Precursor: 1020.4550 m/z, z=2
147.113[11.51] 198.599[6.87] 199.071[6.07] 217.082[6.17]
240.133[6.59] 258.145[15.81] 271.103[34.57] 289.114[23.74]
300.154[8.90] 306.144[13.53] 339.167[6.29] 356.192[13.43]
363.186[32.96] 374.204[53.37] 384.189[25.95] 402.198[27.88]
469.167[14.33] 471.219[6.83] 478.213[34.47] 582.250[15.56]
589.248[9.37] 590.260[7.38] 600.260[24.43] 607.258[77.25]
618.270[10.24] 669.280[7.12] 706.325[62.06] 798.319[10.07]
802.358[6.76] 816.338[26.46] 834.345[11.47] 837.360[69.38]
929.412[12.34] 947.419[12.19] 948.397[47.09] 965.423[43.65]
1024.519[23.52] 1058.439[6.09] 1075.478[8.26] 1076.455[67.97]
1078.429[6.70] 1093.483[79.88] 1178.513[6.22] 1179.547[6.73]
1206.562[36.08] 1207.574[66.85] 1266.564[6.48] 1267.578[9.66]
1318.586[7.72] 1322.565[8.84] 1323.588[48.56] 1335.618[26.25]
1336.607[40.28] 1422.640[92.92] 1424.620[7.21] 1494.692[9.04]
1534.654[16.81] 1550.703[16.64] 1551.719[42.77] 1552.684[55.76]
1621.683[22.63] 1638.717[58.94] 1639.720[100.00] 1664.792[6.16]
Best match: SGSGLSESEIQQMVEDSEK, probability 99%
PTMs: none
Calculated monoisotopic mass: 2038.9001 Da
Mass error: -2.3 ppm
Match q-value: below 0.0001
Protein: Iron-sulfur cluster biogenesis chaperone, mitochondrial (SMACR_03781, A0A8S8ZHR6)
Position in protein: 541-559
Precursor neutral mass: 2038.895 Da
Annotated peaks:
y1	147.113
y3	363.186
y4	478.213
y5	607.258
y6	706.325
y7	837.360
y8	965.423
y9	1093.483
y10	1206.562
y11	1335.618
y12	1422.640
y14	1638.717
b4	289.114
b5	402.198
b7	618.270
b9	834.345
b10	947.419
b11	1075.478
y2-18	258.145
y5-18	589.248
y8-17	948.397
y9-17	1076.455
y11-17	1318.586
y13-17	1534.654
y14-17	1621.683
b4-18	271.103
b5-18	384.189
b6-18	471.219
b7-18	600.260
b9-18	816.338
b10-18	929.412
a5	374.204
int(SE-18)	199.071
int(SE)	217.082
y14 isotope	1639.720

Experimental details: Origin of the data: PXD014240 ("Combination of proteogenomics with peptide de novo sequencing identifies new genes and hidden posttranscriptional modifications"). Biological source: Sordaria macrospora. Proteogenomics study refining the genome annotation of the model fungus Sordaria macrospora by combining database searches, six-frame translation and de novo peptide sequencing. Wild-type mycelium was grown in different media (BMM, CM, SWG) and for different times (2 to 7 days) to cover developmental and physiological states, including detection of A-to-I RNA editing events. Recorded for this sample: strain: R19027 (wild type); genotype: wild type; genome: PRJNA391581; material: mycelium; time: 7 days; medium: BMM liquid medium; method: trypsin digestion, pH 8. The proteins underwent trypsin digestion.